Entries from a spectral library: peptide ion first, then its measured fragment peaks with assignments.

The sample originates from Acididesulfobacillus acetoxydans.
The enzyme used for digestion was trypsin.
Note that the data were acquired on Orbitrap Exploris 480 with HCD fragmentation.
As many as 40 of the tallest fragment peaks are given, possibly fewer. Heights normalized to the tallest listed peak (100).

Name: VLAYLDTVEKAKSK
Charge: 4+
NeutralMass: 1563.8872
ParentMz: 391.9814
m_z: [102.055,129.102,136.076,157.134,173.130,175.120,185.131,185.166,187.146,201.124,207.114,213.162,235.111,249.161,284.198,285.693,336.708,345.225,395.248,405.209,419.269,433.280,442.255,445.771,458.287,485.779,494.284,503.284,513.809,550.822,559.827,561.375,570.375,632.849,641.360,670.373,672.404,683.413,690.415,1005.569]
rel: [20,65,100,18,44,27,17,61,53,25,65,46,29,22,50,44,36,16,32,48,20,20,19,35,38,19,47,41,21,38,67,34,69,18,34,41,25,48,52,23]
ann: ["imm(E)","y_1-H2O","imm(Y)","int(LA-CO)","int(TV-CO)",null,"int(LA)","a_2",null,"int(TV)","int(AY-CO)","b_2","int(AY)",null,"b_3",null,"y_6-H2O 2+",null,"y_7 2+",null,null,"y_4",null,"y_8 2+",null,null,"y_9-H2O 2+","y_9 2+",null,"y_10-H2O 2+","y_10 2+","y_5",null,"y_11-NH3 2+","y_11 2+",null,"y_6-H2O",null,"y_6","y_9"]
Match confidence: almost certain

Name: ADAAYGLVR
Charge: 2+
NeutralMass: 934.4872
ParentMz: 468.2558
m_z: [110.072,115.088,120.081,129.103,136.076,141.067,143.083,143.120,147.114,159.077,175.120,185.057,187.072,203.068,212.106,231.063,235.120,258.110,283.142,304.199,311.137,329.148,348.205,353.737,373.285,377.223,444.295,459.743,461.289,472.250,510.343,590.336,606.367,607.368,656.385,658.436,678.396,749.434,776.380,864.464]
rel: [6,9,6,14,21,13,5,5,6,16,20,6,36,5,5,18,12,32,8,4,4,7,7,5,5,11,43,4,6,4,8,4,4,100,4,6,46,36,5,8]
ann: [null,"int(AA-CO)",null,null,"imm(Y)",null,"int(AA)",null,null,"a_2","y_1",null,"b_2",null,null,null,null,"b_3",null,null,"b_4-H2O","b_4",null,null,null,null,"y_4","prec-NH3 2+",null,null,null,"y_5-NH3",null,null,null,null,"y_6","y_7",null,"y_8"]
Match confidence: almost certain